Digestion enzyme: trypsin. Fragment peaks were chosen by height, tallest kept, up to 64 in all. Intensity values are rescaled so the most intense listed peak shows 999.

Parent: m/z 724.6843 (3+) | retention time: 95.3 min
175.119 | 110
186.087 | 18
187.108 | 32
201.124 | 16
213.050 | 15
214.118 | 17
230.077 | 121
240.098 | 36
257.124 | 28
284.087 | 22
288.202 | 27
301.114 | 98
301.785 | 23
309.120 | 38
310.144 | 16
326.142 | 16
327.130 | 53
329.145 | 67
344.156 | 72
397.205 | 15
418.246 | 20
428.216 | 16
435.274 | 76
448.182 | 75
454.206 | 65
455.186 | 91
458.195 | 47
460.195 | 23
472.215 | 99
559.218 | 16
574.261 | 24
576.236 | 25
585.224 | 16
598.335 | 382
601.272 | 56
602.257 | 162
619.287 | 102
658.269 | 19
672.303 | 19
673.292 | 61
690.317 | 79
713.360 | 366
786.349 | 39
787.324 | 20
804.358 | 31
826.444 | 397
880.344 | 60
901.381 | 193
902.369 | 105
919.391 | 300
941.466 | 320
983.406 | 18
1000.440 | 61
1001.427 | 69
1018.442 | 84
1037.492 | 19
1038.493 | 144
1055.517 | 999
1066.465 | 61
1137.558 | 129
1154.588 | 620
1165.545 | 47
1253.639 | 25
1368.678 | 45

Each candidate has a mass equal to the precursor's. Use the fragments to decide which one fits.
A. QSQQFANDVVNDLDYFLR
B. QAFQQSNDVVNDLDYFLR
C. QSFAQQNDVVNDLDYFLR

Select A (QSQQFANDVVNDLDYFLR). Matched b and y ions stand at 18 for A, 15 for B and 15 for C.

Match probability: 0.98
Assignments: 175.119 y1; 186.087 internal AN; 214.118 internal VN; 230.077 internal ND; 257.124 internal QQ; 288.202 y2; 301.114 internal AND; 326.142 b3-H2O; 327.130 b3-NH3; 329.145 internal NDV; 344.156 b3; 418.246 y3-NH3; 428.216 internal NDVV; 435.274 y3; 448.182 internal FAND; 454.206 b4-H2O; 455.186 b4-NH3; 472.215 b4; 598.335 y4; 601.272 b5-H2O; 602.257 b5-NH3; 619.287 b5; 672.303 b6-H2O; 673.292 b6-NH3; 690.317 b6; 713.360 y5; 786.349 b7-H2O; 787.324 b7-NH3; 804.358 b7; 826.444 y6; 901.381 b8-H2O; 902.369 b8-NH3; 919.391 b8; 941.466 y7; 1000.440 b9-H2O; 1001.427 b9-NH3; 1018.442 b9; 1037.492 y8-H2O; 1038.493 y8-NH3; 1055.517 y8; 1137.558 y9-NH3; 1154.588 y9; 1253.639 y10; 1368.678 y11